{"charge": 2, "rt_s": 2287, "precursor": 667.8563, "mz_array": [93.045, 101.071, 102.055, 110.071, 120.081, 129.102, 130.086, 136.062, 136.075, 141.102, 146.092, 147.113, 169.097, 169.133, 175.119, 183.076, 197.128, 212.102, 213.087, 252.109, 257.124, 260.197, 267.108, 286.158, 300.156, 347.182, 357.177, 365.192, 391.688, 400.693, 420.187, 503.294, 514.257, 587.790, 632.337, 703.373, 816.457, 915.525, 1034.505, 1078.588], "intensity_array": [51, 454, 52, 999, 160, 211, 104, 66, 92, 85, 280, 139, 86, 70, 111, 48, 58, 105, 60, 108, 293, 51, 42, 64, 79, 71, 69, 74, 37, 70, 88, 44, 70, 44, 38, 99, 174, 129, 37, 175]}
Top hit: (+57.02)-AQYVLAEQVTR - 70%
Neutral mass: 1333.698 Da
Assignments: {"175.12": "y1", "503.29": "y4", "816.46": "y7", "915.53": "y8", "1078.59": "y9", "257.12": "b2", "420.19": "b3", "632.34": "b5", "703.37": "b6", "101.07": "a1", "357.18": "int EQV", "102.06": "imm. E", "136.08": "imm. Y"}

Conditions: Sample species: Escherichia coli. Proteins were proteolysed with trypsin. Acquisition details: instrument Q Exactive, fragmentation HCD.